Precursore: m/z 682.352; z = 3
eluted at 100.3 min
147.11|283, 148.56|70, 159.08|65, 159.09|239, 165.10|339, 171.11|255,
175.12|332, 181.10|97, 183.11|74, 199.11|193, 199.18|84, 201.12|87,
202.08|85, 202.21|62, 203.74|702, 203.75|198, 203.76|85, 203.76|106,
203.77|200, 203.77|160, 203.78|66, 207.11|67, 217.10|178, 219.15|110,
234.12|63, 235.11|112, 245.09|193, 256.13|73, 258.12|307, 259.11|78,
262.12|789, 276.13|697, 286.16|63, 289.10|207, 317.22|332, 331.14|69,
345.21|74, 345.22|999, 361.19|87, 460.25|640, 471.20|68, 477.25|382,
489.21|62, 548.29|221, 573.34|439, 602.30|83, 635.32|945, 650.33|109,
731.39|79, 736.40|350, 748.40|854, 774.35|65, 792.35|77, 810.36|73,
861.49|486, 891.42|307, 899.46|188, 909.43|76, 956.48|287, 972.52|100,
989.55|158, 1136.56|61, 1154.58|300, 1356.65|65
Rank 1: FSNSTTTAVFQLLSAC[Carbamidomethyl]GIK
Probability: 99%
PTMs: carbamidomethylation on C16
Elemental formula: C90H145N23O29S
Calculated monoisotopic mass: 2044.0299 Da
Share of listed intensity explained: 33%
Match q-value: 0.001
Observed mass: 2044.034 Da
Fragment assignments:
147.11|283 [y1], 148.56|70 [?], 159.08|65 [?], 159.09|239 [?], 165.10|339 [?], 171.11|255 [?],
175.12|332 [?], 181.10|97 [?], 183.11|74 [?], 199.11|193 [?], 199.18|84 [?], 201.12|87 [?],
202.08|85 [?], 202.21|62 [?], 203.74|702 [?], 203.75|198 [?], 203.76|85 [?], 203.76|106 [?],
203.77|200 [?], 203.77|160 [?], 203.78|66 [?], 207.11|67 [a2], 217.10|178 [b2-H2O], 219.15|110 [?],
234.12|63 [?], 235.11|112 [b2], 245.09|193 [?], 256.13|73 [?], 258.12|307 [?], 259.11|78 [?],
262.12|789 [?], 276.13|697 [?], 286.16|63 [?], 289.10|207 [int. AC[Carbamidomethyl]G], 317.22|332 [y3], 331.14|69 [b3-H2O],
345.21|74 [?], 345.22|999 [?], 361.19|87 [?], 460.25|640 [?], 471.20|68 [?], 477.25|382 [y4],
489.21|62 [?], 548.29|221 [y5], 573.34|439 [?], 602.30|83 [?], 635.32|945 [y6], 650.33|109 [?],
731.39|79 [?], 736.40|350 [?], 748.40|854 [y7], 774.35|65 [?], 792.35|77 [b8-H2O], 810.36|73 [b8],
861.49|486 [y8], 891.42|307 [b9-H2O], 899.46|188 [?], 909.43|76 [b9], 956.48|287 [?], 972.52|100 [y9-NH3],
989.55|158 [y9], 1136.56|61 [?], 1154.58|300 [?], 1356.65|65 [?]

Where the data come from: The protease used was trypsin. For these measurements the instrument was Q Exactive.